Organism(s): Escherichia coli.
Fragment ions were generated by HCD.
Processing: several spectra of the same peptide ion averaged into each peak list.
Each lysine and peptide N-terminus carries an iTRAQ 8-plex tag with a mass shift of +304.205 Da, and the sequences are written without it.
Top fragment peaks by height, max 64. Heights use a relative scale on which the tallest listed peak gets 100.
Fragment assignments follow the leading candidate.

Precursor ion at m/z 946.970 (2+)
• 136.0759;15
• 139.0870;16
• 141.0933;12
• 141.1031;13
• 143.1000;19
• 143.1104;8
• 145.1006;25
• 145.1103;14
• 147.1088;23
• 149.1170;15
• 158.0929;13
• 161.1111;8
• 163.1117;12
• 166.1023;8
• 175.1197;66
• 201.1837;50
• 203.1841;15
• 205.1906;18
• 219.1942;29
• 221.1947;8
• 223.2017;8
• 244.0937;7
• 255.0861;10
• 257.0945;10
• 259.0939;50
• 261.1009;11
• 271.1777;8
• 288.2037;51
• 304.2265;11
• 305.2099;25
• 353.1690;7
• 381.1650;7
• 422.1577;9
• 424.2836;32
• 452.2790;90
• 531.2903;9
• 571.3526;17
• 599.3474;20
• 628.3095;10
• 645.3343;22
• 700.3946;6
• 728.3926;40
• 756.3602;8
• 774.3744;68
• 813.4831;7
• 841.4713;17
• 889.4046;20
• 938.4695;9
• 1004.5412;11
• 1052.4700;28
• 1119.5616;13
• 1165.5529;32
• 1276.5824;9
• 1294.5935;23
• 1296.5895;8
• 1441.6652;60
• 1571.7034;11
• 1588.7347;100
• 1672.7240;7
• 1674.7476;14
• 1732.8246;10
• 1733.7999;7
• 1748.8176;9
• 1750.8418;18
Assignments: [(175.1197, "y1 +R"), (288.2037, "y2 +L"), (531.2903, "y4 +NE"), (645.3343, "y5 +N"), (774.3744, "y6 +E"), (889.4046, "y7 +D"), (1052.4700, "y8 +Y"), (1165.5529, "y9 +L"), (1294.5935, "y10 +E"), (1441.6652, "y11 +F"), (452.2790, "b1 +F"), (599.3474, "b2 +F"), (728.3926, "b3 +E"), (841.4713, "b4 +L"), (1004.5412, "b5 +Y"), (1119.5616, "b6 +D"), (158.0929, "y1-NH3"), (271.1777, "y2-NH3"), (628.3095, "y5-NH3"), (756.3602, "y6-H2O"), (1276.5824, "y10-H2O"), (424.2836, "a1"), (571.3526, "a2"), (700.3946, "a3"), (813.4831, "a4"), (938.4695, "precursor-NH3^2"), (244.0937, "EN internal"), (136.0759, "immonium Y"), (305.2099, "tag ion")]
Top candidate: FFELYDENNELR [almost certain]
Calculated monoisotopic mass: 1891.9259 Da
Matched intensity: 55%
Backbone bonds with an ion: 10 of 11
Source protein: Oligopeptidase A (prlC, P27298)
Protein positions: 393-404
Taxon: Escherichia coli
Order not fixed by the main ion series: N9-E10